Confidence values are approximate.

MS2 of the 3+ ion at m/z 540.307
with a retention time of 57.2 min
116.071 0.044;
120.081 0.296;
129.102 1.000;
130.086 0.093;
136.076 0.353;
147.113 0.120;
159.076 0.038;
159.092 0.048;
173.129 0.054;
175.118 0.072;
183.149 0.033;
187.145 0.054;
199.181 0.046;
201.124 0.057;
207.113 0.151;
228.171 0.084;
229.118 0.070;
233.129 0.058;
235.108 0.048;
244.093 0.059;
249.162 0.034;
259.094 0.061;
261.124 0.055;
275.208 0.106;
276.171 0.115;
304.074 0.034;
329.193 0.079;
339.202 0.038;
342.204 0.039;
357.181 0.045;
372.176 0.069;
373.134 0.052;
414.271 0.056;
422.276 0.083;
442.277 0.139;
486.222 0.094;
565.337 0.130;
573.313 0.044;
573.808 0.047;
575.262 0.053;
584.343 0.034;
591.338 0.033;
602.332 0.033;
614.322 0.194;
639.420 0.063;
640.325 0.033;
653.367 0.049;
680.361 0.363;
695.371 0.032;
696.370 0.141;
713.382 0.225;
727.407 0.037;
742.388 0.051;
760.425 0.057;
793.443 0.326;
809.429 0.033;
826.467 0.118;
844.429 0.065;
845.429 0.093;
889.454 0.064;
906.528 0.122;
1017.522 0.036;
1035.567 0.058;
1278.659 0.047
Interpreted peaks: 147.113 (y1 +K) | 275.208 (y2 +K) | 422.276 (y3 +F) | 565.337 (y4 +E[Methyl]) | 680.361 (y5 +D) | 793.443 (y6 +L) | 906.528 (y7 +L) | 1035.567 (y8 +E) | 1278.659 (y10 +DQ) | 696.370 (y11++ +I) | 760.425 (y12++ +K) | 228.171 (b2 +VK) | 584.343 (b5 +IDQ) | 713.382 (b6 +E) | 826.467 (b7 +L) | 129.102 (y1-H2O) | 130.086 (y1-NH3) | 573.313 (y9-H2O++) | 573.808 (y9-NH3++) | 695.371 (b6-H2O) | 342.204 (internal LLD) | 372.176 (internal LDE[Methyl]) | 373.134 (internal DQE) | 486.222 (internal IDQE) | 120.081 (immonium F)
Match: VKIDQELLDE[Methyl]FKK, probable
Theoretical neutral mass: 1617.8978 Da | Bonds covered: 11 of 12 | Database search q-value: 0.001 | Order not fixed by the main ion series: D4-Q5

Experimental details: The material is from Maribacter sp. MAR_2009_72. Conditions of this sample: strain: MAR_2009_72 (DSM 29384); material: cells; medium: HaHa_100V with 0.3 g/L casamino acids; treatment: galactose; dose: 2 g/L; time: harvest at OD600 0.25. Cleavage enzyme: trypsin. Instrument: Q Exactive HF (fragmentation by HCD).